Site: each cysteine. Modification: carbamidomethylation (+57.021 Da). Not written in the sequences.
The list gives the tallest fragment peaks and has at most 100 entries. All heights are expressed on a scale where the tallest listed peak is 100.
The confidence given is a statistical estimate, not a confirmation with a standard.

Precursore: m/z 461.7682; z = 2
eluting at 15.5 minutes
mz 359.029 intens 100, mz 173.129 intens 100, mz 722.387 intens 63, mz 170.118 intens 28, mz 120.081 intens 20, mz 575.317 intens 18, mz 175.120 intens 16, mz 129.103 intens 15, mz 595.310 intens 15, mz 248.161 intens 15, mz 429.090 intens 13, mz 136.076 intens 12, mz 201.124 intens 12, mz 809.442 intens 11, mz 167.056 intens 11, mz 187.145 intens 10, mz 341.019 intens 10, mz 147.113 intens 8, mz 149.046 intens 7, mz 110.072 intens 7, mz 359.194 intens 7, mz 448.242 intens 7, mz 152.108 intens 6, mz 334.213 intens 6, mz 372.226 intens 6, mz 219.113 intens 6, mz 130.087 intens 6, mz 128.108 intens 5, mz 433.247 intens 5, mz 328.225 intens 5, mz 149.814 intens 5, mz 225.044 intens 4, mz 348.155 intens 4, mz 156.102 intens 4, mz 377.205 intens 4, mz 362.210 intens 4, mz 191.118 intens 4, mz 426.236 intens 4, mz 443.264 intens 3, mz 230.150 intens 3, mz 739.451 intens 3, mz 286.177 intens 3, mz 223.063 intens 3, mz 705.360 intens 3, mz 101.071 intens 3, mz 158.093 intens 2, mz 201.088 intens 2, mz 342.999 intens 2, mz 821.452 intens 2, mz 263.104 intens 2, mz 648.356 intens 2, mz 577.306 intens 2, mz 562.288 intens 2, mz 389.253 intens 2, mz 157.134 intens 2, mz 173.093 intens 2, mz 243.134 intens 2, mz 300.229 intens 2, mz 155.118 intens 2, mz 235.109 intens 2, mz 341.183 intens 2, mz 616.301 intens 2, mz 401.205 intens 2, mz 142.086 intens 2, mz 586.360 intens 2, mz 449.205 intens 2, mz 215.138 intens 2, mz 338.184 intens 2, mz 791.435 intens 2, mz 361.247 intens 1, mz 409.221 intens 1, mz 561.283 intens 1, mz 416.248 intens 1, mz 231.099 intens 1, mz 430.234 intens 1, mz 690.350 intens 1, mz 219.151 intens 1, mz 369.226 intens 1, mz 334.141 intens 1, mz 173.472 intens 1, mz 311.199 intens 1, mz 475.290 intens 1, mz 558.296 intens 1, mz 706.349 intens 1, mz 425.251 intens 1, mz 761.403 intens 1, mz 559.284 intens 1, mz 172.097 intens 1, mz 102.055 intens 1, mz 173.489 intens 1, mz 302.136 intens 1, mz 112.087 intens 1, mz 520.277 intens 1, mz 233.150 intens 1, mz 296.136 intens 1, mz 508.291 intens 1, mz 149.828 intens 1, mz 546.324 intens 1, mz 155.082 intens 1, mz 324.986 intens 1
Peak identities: 102.055 -> Imm-E, 120.081 -> Imm-F, 129.103 -> y1-H2O, 130.087 -> y1-NH3, 147.113 -> y1, 230.150 -> y2-H2O, 248.161 -> y2, 300.229 -> a2, 311.199 -> b2-NH3, 328.225 -> b2, 359.194 -> y3-H2O, 377.205 -> y3, 430.234 -> y4-H2O, 448.242 -> y4, 475.290 -> b3, 546.324 -> b4, 577.306 -> y5-H2O, 595.310 -> y5, 791.435 -> y6-H2O, 809.442 -> y6
Match: IK[hydroxyisobutyryl]FAETK (90%)
Modifications: hydroxyisobutyrylation on K2 | Molecular formula: C43H71N9O13 | Calculated monoisotopic mass: 921.5171 Da | Precursor mass error: +5.1 ppm | Explained intensity: 18% | Bond coverage: 6 of 6 | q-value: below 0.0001 | Protein: Dynactin subunit 1 (Dctn1, O08788) | Species: Mus musculus | Neutral mass: 921.522 Da

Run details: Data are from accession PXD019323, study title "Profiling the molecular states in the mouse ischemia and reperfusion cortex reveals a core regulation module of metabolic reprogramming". Species: Mus musculus. enzyme=trypsin. Measured on Q Exactive Plus (HCD).